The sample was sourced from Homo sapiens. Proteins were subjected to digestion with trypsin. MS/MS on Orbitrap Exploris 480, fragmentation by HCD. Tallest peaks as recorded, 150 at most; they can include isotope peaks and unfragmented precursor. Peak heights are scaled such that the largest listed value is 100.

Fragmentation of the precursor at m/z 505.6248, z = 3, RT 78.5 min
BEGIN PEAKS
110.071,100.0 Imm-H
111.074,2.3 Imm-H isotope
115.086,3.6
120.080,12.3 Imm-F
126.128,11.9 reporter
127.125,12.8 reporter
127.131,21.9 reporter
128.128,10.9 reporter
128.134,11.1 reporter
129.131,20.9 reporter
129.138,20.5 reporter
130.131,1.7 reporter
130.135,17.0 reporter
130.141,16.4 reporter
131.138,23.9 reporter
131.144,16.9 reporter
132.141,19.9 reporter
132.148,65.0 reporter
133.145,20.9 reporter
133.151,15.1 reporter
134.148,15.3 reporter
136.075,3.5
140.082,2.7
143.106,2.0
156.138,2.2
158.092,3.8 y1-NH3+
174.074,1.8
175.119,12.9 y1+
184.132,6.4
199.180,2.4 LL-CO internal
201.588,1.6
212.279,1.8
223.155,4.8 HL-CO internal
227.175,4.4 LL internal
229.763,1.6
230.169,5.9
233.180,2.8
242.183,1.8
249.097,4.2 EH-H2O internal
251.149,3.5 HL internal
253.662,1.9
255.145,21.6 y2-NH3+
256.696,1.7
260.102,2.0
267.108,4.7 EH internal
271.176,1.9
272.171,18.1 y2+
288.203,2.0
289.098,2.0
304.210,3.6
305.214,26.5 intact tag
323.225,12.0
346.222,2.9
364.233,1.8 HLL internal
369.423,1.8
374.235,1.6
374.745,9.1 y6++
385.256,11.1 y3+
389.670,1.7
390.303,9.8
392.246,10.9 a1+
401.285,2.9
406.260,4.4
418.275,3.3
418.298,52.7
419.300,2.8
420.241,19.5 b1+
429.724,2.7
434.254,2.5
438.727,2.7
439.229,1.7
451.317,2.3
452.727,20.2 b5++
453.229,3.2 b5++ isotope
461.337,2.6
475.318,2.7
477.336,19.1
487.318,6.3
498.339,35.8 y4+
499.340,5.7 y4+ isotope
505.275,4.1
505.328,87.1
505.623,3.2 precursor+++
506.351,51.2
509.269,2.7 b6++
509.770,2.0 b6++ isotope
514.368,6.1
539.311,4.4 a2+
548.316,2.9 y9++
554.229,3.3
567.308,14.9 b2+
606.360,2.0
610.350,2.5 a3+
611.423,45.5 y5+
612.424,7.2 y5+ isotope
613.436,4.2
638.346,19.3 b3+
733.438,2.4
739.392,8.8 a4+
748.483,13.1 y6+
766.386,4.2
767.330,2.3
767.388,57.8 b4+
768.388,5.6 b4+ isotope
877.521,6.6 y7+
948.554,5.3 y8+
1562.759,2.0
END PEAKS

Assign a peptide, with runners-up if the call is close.
[+304.2071]-DFAEHLLIPR 99%

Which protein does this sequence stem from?
Vitamin K-dependent protein Z (PROZ, P22891), residues 286 to 295.

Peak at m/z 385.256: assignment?
You are looking at y3+ at m/z 385.256, which corresponds to the last 3 residues (IPR), charge 1+.

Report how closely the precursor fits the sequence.
The m/z should be 505.6265 in theory, so the error is -3.4 ppm.

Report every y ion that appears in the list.
y1, y2, y3, y4, y5, y6, y7, y8 and y9.